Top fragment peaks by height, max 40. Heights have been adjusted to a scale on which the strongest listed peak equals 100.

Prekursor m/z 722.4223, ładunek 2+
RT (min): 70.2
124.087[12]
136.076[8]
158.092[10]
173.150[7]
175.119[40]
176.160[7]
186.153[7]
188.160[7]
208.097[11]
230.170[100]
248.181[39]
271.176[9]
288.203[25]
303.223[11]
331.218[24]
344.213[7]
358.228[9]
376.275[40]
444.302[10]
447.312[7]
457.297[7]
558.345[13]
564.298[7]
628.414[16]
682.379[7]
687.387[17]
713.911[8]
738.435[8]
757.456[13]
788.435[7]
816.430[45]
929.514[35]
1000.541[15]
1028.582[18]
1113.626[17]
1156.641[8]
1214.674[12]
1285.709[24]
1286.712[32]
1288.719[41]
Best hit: (tmt)-TLNEELVQLR (prob. 99%)
Modified residues: a TMT 6/10/11-plex tag on the N-terminus | Chemical formula: C60[13C]4H111N16[15N]O20 | Precursor error: +0.3 ppm | Explained intensity: 60% | Backbone bonds with an ion: 9 of 9 | Observed mass: 1442.830 Da | Residues whose order the peaks leave open: none
Labelled peaks: y1-NH3 = 158.09; y1 = 175.12; tag ion = 230.17; y2-NH3 = 271.18; y2 = 288.20; a1 = 303.22; b1 = 331.22; b2 = 444.30; b3 = 558.35; y5 = 628.41; b4 = 687.39; parent-NH3++ = 713.91; y6 = 757.46; a5 = 788.44; b5 = 816.43; b6 = 929.51; y8 = 1000.54; b7 = 1028.58; y9 = 1113.63; b8 = 1156.64

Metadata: The biological material was derived from Drosophila melanogaster. Conditions of this sample: run type: fraction series; strain: w1118; material: thorax (skeletal muscle), male; mixed conditions: age 1 week and 8 weeks; fraction: 14. Digestion protease: trypsin. Instrument: Orbitrap Fusion; fragmentation: HCD.